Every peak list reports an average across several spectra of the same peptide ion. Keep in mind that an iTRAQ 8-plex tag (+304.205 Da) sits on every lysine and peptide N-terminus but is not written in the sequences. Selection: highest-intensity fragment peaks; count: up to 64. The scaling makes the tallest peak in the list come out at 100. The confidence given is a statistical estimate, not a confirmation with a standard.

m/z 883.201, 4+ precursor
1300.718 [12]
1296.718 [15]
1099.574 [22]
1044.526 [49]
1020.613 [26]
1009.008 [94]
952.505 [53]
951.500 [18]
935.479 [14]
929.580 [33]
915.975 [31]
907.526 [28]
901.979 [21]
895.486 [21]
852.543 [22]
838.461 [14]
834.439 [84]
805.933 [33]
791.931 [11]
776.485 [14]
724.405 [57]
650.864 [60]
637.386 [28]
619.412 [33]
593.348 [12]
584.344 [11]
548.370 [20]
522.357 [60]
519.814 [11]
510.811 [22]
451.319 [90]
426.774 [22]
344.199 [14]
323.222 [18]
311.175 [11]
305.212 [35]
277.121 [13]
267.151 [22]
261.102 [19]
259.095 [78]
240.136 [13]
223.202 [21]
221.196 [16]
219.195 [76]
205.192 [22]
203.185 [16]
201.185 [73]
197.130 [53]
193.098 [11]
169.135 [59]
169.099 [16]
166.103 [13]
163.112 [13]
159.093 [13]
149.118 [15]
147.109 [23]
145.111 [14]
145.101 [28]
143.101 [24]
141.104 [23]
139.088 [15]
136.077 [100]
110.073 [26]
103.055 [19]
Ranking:
  KDWFDFYGYADAPVFFGGNSDAK 0.99
Modified residues: only the fixed ones | Calculated mass: 3528.7758 Da | Bond coverage: 17 of 22 | Protein match: Nucleoside-specific channel-forming protein Tsx (tsx, P0A927) | Location: 67-89
Peak assignments:
  136.077 immonium Y
  1009.008 b11++
  451.319 y1
  834.439 b8++
  650.864 b5++
  522.357 y2
  169.135 int(PV-CO)
  952.505 y7
  197.130 int(PV)
  1044.526 b12++
  305.212 whole tag
  805.933 b7++
  915.975 b9++
  637.386 y3
  1020.613 b3-H2O
  141.104 int(AP-CO)
  852.543 b2
  426.774 b2++
  510.811 b3-H2O++
  1099.574 y8
  895.486 y6
  951.500 b10++
  169.099 int(AP)
  838.461 y5
  935.479 y7-NH3
  344.199 int(PVF)
  159.093 immonium W
  1300.718 b5
  593.348 b4++
  584.344 b4-H2O++
  519.814 b3++

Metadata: Organism of origin: Escherichia coli. Frag. method: HCD.